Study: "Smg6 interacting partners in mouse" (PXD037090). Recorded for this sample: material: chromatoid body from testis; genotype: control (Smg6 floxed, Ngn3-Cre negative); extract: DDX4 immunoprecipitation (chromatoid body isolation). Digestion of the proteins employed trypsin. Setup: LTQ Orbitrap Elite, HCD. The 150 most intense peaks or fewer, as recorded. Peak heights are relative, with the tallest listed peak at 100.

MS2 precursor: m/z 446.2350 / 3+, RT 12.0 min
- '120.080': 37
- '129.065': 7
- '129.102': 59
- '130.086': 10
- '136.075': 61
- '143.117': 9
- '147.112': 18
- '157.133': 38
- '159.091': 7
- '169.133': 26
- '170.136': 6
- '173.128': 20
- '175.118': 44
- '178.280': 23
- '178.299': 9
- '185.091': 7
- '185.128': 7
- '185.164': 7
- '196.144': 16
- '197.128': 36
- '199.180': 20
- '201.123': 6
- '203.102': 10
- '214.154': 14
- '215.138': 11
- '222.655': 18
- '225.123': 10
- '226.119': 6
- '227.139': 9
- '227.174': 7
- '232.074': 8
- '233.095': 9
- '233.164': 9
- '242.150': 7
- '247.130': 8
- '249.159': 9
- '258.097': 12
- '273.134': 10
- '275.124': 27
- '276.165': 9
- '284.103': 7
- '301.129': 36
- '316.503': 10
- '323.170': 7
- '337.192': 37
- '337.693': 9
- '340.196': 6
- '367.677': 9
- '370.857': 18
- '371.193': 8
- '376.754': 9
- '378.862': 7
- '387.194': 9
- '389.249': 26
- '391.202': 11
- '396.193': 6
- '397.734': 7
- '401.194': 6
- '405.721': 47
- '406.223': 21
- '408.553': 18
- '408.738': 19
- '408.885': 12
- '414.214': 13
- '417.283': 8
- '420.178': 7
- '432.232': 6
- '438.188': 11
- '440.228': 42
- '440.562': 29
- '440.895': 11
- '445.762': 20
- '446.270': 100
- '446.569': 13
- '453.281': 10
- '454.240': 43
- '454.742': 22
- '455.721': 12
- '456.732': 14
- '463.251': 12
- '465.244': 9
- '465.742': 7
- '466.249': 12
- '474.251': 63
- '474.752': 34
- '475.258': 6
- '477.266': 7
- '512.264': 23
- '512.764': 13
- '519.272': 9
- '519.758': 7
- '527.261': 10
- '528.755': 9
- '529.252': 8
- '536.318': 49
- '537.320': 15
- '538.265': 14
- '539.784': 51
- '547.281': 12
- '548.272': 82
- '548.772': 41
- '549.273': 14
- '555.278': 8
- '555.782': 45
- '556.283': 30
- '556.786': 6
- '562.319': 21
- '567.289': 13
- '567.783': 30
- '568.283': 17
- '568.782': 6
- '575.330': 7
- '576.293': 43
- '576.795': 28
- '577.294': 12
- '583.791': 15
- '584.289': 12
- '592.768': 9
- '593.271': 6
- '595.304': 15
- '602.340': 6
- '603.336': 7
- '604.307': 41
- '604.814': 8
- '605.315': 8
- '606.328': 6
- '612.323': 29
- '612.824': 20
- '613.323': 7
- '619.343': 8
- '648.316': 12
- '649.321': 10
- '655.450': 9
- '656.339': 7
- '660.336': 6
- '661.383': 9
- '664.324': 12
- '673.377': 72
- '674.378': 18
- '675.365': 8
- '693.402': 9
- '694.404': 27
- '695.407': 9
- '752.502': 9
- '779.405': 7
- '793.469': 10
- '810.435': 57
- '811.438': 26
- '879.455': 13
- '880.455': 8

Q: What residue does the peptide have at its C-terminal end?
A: Residue: arginine (R).

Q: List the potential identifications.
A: (ac)-ALYHHHFITR (0.99)

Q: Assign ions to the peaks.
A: [(120.080, "imm. F"), (136.075, "imm. Y"), (175.118, "y1"), (227.139, "b2"), (276.165, "y2"), (316.503, "y7+++"), (337.192, "y5++"), (337.693, "y5++ iso1"), (370.857, "y8+++"), (371.193, "y8+++ iso1"), (389.249, "y3"), (401.194, "b6++"), (405.721, "y6++"), (406.223, "y6++ iso1"), (408.553, "y9+++"), (408.885, "y9+++ iso1"), (414.214, "int(LYH)"), (438.188, "int(YHH)"), (440.228, "precursor-H2O+++"), (440.562, "precursor-H2O+++ iso1"), (440.895, "precursor-H2O+++ iso2"), (465.244, "y7-H2O++"), (465.742, "y7-H2O++ iso1"), (474.251, "y7++"), (474.752, "y7++ iso1"), (475.258, "y7++ iso2"), (527.261, "b4"), (536.318, "y4"), (537.320, "y4 iso1"), (555.782, "y8++"), (556.283, "y8++ iso1"), (556.786, "y8++ iso2"), (612.323, "y9++"), (612.824, "y9++ iso1"), (613.323, "y9++ iso2"), (664.324, "b5"), (673.377, "y5"), (674.378, "y5 iso1"), (810.435, "y6"), (811.438, "y6 iso1")]